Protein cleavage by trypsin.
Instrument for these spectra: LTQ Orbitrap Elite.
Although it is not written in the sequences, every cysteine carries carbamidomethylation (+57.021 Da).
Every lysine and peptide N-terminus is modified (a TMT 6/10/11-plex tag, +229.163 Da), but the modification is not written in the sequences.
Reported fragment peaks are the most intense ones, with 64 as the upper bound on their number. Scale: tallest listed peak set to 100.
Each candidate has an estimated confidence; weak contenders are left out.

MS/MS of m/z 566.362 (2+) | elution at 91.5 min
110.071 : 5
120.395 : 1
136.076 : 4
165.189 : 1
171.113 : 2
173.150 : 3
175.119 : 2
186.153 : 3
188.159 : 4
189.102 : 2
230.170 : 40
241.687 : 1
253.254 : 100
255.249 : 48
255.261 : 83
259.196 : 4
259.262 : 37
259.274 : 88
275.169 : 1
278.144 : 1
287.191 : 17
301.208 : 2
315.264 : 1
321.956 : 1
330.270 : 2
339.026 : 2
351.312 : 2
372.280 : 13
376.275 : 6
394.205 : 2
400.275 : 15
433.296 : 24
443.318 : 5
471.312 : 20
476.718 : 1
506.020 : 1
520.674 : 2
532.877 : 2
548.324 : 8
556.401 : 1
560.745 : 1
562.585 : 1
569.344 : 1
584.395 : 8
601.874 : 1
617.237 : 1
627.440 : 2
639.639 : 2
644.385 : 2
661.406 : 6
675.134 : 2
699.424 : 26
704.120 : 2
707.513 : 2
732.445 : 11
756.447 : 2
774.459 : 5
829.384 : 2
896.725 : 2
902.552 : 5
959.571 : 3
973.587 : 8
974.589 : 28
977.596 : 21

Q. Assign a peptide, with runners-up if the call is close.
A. {"GLALDGK": "near certain"}

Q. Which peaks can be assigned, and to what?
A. y1 = 376.275, y2 = 433.296, y3 = 548.324, y4 = 661.406, y5 = 732.445, b1 = 287.191, b2 = 400.275, b3 = 471.312, b4 = 584.395, b5 = 699.424, b6 = 756.447, y4-17 = 644.385, a1 = 259.196, a2 = 372.280, a3 = 443.318, a4 = 556.401, intact tag = 230.170

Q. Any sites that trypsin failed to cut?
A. No, none.

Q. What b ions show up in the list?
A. b1, b2, b3, b4, b5 and b6.

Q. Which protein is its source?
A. Beta-arrestin (MGAL_10B065519, A0A8B6FQW2), residues 301 to 307.